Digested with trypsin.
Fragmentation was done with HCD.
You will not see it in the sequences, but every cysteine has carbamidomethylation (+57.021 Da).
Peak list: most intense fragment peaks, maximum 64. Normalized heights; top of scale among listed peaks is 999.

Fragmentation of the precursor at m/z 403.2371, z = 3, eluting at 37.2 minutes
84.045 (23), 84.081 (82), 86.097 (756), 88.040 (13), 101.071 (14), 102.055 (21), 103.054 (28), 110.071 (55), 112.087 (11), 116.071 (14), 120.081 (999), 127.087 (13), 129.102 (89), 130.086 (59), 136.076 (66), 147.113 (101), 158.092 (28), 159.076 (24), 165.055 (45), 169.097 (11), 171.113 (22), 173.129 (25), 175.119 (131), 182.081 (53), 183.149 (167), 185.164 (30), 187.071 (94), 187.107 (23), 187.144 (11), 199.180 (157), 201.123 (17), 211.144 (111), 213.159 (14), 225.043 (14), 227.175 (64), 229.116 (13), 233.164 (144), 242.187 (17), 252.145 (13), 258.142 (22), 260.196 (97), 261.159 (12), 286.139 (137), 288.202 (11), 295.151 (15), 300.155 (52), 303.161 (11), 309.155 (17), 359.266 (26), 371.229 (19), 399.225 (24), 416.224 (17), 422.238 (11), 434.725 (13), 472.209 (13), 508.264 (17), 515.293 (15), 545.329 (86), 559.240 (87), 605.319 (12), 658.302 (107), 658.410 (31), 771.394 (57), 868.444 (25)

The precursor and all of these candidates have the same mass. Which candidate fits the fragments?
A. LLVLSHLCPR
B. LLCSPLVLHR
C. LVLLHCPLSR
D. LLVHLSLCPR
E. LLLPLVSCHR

E: LLLPLVSCHR. Matched b and y ions per candidate: 2 for A, 2 for B, 2 for C, 2 for D and 8 for E.

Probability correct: 99%
Fragment matches: imm. L/I = 86.097 | a2 = 199.180 | y1 = 175.119 | y5 = 658.302 | y4 = 559.240 | b2 = 227.175 | y6 = 771.394 | imm. H = 110.071 | y1-NH3 = 158.092 | y7 = 868.444 | y2-NH3 = 295.151 | y3 = 472.209 | y7^2+ = 434.725 | imm. R-NH3 = 112.087